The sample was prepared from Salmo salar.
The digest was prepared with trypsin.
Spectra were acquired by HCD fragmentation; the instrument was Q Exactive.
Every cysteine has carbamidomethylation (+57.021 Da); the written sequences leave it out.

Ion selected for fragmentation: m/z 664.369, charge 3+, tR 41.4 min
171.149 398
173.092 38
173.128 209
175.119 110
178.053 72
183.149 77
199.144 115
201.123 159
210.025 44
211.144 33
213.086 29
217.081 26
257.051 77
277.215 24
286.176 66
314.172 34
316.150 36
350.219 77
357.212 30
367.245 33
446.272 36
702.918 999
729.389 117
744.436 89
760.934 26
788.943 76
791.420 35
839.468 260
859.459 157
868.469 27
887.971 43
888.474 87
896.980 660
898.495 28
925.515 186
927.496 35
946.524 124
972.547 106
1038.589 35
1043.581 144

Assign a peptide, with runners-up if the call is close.
VVDTGDPIRIPVGPETLGR 0.99

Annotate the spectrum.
{"175.119": "y1", "446.272": "y4", "729.389": "y7", "925.515": "y9", "1038.589": "y10", "702.918": "y13^2+", "788.943": "y15^2+", "839.468": "y16^2+", "896.980": "y17^2+", "946.524": "y18^2+", "199.144": "b2", "314.172": "b3", "887.971": "y17-H2O^2+", "888.474": "y17-NH3^2+", "171.149": "a2", "286.176": "a3", "183.149": "internal PI-CO", "211.144": "internal PI", "213.086": "internal DP", "217.081": "internal DT", "316.150": "internal VDT", "367.245": "internal PIR"}

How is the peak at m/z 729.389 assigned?
Peak m/z 729.389 -> y7: the last 7 residues (GPETLGR), charge 1+.

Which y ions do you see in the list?
y1, y4, y7, y9, y10, y13, y15, y16, y17 and y18.

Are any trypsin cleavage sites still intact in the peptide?
After R9; 1 in total.